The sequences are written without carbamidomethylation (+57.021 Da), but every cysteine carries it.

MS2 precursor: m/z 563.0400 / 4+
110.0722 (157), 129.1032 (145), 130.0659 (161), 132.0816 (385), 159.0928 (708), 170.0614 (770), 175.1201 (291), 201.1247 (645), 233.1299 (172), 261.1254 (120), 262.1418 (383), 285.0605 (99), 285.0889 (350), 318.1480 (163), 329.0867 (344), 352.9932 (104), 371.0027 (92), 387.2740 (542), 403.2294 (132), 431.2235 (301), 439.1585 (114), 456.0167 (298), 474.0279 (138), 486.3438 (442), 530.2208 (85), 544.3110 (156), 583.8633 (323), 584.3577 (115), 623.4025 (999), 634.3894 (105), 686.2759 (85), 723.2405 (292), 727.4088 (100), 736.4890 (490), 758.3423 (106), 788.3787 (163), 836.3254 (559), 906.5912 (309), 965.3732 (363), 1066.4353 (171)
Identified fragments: [(175.1201, "y1"), (387.2740, "y3"), (486.3438, "y4"), (623.4025, "y5"), (736.4890, "y6"), (906.5912, "y8"), (583.8633, "y10 2+"), (634.3894, "y11 2+"), (318.1480, "internal-PYG"), (439.1585, "internal-DGEH"), (110.0722, "immonium H"), (159.0928, "immonium W")]
Peptide call: WDGEHDIETPYGLLHVVIR - 0.90
PTMs: none | Formula: C103H153N27O30 | Monoisotopic mass: 2248.1277 Da | Precursor mass error: +1.4 ppm | Intensity explained: 40% | Source protein: Protein NDRG4 (NDRG4, Q9ULP0) | Protein positions: 5-23 | Neutral mass: 2248.131 Da

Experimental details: In terms of species, the sample is from Homo sapiens. For these spectra the fragmentation method was HCD.